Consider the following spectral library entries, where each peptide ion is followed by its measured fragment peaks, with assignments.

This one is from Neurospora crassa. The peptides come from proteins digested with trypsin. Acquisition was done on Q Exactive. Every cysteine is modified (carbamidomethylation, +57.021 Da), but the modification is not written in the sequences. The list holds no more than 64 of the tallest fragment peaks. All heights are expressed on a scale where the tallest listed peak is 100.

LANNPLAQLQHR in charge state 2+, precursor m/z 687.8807
110.072 14 imm H
120.081 7
129.103 22
133.061 6
136.076 28
147.113 11
157.134 14 a2
158.093 6 y1-NH3
171.113 6
173.129 28
175.119 43 y1
182.082 6
183.114 20
183.149 15 int. PL-CO
184.072 15
185.129 25 b2
186.088 8 int. AN
199.180 11
201.099 8 int. NN-CO
201.124 32
211.145 10 int. PL
212.067 9
215.139 6
227.176 6
229.094 12 int. NN
237.124 9
244.130 6
254.150 7
255.146 6
262.071 7
272.124 10
279.098 7
282.181 7 int. PLA
284.197 13
291.133 9
296.198 7
299.173 13 b3
311.172 7
312.178 16 y2
368.193 10
396.188 13 b4-NH3
413.214 8 b4
440.239 16 y3
476.214 6
481.781 23 y8^2+
493.242 14 b5-NH3
553.322 22 y4
572.338 7
597.200 7
629.844 12
664.350 7 y5-NH3
681.380 28 y5
735.387 7 y6-NH3
747.444 6
752.417 71 y6
763.405 6
788.441 6
865.503 23 y7
866.495 9
945.533 10 y8-NH3
962.555 100 y8
1076.595 13 y9
1077.583 6
1190.625 6
Posterior probability: 99%